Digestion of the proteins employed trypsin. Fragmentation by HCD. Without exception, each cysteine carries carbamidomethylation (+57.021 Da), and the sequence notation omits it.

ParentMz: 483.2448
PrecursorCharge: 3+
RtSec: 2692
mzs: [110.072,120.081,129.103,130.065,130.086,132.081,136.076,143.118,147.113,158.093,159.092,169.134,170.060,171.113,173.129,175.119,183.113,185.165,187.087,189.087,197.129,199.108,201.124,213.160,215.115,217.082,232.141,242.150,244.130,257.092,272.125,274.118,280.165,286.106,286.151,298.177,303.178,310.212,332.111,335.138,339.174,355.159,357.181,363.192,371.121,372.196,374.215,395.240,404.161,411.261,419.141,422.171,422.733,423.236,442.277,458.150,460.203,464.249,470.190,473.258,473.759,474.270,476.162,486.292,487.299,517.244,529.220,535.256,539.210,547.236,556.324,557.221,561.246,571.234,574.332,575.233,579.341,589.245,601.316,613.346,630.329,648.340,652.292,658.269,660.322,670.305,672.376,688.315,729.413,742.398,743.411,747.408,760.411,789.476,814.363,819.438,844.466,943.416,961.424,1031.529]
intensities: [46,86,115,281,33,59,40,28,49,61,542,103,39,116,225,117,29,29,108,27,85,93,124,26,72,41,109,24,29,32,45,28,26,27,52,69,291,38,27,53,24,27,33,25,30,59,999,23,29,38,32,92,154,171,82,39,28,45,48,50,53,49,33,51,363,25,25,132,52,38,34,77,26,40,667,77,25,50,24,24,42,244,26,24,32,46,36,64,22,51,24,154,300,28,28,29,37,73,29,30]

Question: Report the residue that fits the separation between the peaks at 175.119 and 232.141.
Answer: The peaks are 57.022 apart, matching glycine (G) with residue mass 57.021.

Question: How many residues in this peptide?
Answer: It has 14 residues.

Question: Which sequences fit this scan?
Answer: ISSEN(+0.98)GVWSIAAGR
ID confidence: near certain

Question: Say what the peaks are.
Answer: y1-NH3 at 158.09; Imm-W at 159.09; a2 at 173.13; y1 at 175.12; b2-H2O at 183.11; SE-CO internal at 189.09; b2 at 201.12; y2-NH3 at 215.12; SE internal at 217.08; y2 at 232.14; N(+0.98)GV internal at 272.13; WS internal at 274.12; y3-NH3 at 286.15; y3 at 303.18; SEN(+0.98) internal at 332.11; y7-NH3^2 at 372.20; y4 at 374.22; SSEN(+0.98) internal at 419.14; y5 at 487.30; y6-H2O at 556.32; b6-H2O at 571.23; y6 at 574.33; b6 at 589.25; a7 at 660.32; b7-H2O at 670.31; b7 at 688.32; y7-H2O at 742.40; y7 at 760.41; b9-H2O at 943.42; b9 at 961.42; y10 at 1031.53

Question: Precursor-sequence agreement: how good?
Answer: With a calculated m/z of 483.2440, the error comes to +1.6 ppm.

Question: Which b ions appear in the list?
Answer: b2, b6, b7 and b9.

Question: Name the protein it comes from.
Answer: Alsin (ALS2, Q96Q42), residues 606 to 619.